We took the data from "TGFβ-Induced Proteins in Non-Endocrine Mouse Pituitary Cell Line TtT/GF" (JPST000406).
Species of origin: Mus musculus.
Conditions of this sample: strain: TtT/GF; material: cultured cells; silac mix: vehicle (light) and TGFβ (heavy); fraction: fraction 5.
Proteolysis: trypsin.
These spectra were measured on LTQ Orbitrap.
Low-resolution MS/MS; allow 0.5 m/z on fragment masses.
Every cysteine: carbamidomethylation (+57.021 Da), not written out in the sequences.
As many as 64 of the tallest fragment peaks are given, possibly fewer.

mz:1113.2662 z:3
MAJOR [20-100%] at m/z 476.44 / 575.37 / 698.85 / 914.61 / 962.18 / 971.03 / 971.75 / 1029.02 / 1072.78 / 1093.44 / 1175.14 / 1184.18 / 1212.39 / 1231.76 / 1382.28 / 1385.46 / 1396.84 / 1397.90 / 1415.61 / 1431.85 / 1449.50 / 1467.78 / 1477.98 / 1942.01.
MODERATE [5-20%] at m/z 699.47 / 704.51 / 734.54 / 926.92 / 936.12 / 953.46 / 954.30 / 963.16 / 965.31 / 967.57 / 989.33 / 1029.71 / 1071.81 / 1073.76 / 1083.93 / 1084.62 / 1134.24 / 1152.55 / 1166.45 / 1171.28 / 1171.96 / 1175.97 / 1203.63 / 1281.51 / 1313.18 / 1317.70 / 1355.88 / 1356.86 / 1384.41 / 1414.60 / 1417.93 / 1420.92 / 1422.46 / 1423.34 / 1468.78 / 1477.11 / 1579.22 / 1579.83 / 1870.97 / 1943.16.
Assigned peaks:
  476.44 y4+
  575.37 y5+
  704.51 y6+
  914.61 y8+
  1072.78 y10+
  1171.96 y11+
  1396.84 y13+
  698.85 y13++
  1467.78 y14+
  734.54 y14++
  962.18 y18++
  1029.02 y19++
  1175.14 y21++
  1231.76 y22++
  1313.18 y23++
  1385.46 y25++
  1420.92 y26++
  1449.50 y27++
  1477.98 y28++
  989.33 b11+
  1152.55 b12+
  1281.51 b13+
  1415.61 b14+
  1870.97 b18+
  936.12 b18++
  1942.01 b19+
  1083.93 b21++
  1184.18 b23++
  1212.39 b24++
  1317.70 b26++
  1382.28 b27++
  1431.85 b28++
  1579.22 b31++
  926.92 b18-H2O++
  1203.63 b24-H2O++
  971.75 y9+ or b19++
  1073.76 y10+ M+1
  1397.90 y13+ M+1
  1468.78 y14+ M+1
  1943.16 b19+ M+1
Call: GVNIGGAGSYIYEK(+6.02)PQTEAPQVTGPIEVPVVR(+6.02) (99%)
Modified residues: a heavy SILAC label on K14 and a heavy SILAC label on R32 | Elemental formula: C137[13C]12H237N39O47 | Calculated monoisotopic mass: 3336.7757 Da | Error: +0.3 ppm | Share of listed intensity explained: 82% | Bonds covered: 20 of 31 | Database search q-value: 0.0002 | Protein match: Cysteine-rich protein 2 (Crip2, Q9DCT8) | Protein positions: 66-97 | Organism: Mus musculus | Measured neutral mass: 3336.777 Da